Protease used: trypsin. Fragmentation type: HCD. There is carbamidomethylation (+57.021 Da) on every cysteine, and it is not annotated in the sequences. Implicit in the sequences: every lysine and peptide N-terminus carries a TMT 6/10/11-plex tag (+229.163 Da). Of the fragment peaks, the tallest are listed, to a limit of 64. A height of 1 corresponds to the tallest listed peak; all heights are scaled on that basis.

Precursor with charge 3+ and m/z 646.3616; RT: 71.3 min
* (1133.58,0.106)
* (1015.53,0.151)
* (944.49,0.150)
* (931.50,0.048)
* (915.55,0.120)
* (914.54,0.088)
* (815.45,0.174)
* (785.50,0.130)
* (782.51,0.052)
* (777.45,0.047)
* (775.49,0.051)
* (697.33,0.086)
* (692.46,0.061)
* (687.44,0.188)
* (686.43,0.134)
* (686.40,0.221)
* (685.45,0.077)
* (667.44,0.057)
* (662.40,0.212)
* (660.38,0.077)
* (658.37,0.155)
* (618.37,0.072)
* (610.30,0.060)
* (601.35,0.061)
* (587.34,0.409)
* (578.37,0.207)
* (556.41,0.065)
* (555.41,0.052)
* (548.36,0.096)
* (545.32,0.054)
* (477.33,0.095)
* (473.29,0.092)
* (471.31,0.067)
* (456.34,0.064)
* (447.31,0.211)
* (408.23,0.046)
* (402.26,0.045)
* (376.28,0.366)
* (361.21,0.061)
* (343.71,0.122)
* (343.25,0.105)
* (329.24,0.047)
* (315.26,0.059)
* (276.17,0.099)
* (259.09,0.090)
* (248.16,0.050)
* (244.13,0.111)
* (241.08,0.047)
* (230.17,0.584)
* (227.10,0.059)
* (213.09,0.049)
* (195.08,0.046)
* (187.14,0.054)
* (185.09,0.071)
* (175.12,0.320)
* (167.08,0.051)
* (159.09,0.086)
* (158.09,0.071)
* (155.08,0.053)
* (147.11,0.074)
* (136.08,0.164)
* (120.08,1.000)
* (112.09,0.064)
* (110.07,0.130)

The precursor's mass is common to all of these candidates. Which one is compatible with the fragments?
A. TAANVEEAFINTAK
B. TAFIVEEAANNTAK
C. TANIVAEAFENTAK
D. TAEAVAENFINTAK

Choice A, TAANVEEAFINTAK.

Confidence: confident
Fragment annotation:
* 120.08 = Imm-F
* 230.17 = whole tag
* 376.28 = y1+
* 402.26 = b2+
* 447.31 = y2+
* 473.29 = b3+
* 548.36 = y3+
* 587.34 = b4+
* 662.40 = y4+
* 686.40 = b5+
* 775.49 = y5+
* 815.45 = b6+
* 944.49 = b7+
* 1015.53 = b8+